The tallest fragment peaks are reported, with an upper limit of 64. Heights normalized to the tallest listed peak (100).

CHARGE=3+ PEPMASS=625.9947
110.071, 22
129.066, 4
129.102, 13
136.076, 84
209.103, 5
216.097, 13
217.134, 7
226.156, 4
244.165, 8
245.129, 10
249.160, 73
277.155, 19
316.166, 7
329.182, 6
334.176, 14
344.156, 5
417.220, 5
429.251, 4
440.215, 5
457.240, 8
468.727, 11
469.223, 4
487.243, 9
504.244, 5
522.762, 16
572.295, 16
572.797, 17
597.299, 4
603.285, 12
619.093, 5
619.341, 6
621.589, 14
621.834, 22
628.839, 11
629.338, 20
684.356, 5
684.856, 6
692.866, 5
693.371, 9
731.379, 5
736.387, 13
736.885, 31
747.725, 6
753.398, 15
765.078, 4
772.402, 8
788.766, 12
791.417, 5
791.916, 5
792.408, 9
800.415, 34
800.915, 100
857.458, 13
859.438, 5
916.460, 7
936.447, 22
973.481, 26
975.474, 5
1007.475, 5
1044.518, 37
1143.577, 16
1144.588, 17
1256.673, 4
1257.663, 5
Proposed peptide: YLGASQLVAGGGAKGEQGGR
How sure: secure
Share of listed intensity explained: 53%
Cleavages seen: 13 of 19
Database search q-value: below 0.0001
Protein match: Pseudouridine synthase (Amuc_0242, B2UMD6)
Neutral mass: 1874.962 Da
Order not fixed by the main ion series: Y1-L2, G12-A13, G15-E16, Q17-R20
Interpreted peaks: 129.07 [GA internal] | 136.08 [immonium Y] | 216.10 [SQ internal] | 249.16 [a2] | 277.16 [b2] | 316.17 [b3-H2O] | 329.18 [SQL internal] | 334.18 [b3] | 344.16 [GASQ internal] | 417.22 [y4] | 487.24 [y11++] | 522.76 [y12++] | 572.30 [y13++] | 572.80 [y13++ iso1] | 603.29 [y6] | 628.84 [y14++] | 684.36 [y15-NH3++] | 684.86 [y15-NH3++ iso1] | 692.87 [y15++] | 731.38 [y7] | 736.39 [y16++] | 800.42 [y18++] | 859.44 [y9] | 916.46 [y10] | 973.48 [y11] | 1044.52 [y12] | 1143.58 [y13] | 1144.59 [y13 iso1] | 1256.67 [y14]

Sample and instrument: Sample source (organism): Akkermansia muciniphila ATCC BAA-835. Conditions of this sample: strain: MucT (ATCC BAA-835); material: cells; medium: basal medium; treatment: vehicle control; time: 21 h. Protease: trypsin. Fragmentation by HCD; spectra measured on Orbitrap Exploris 480.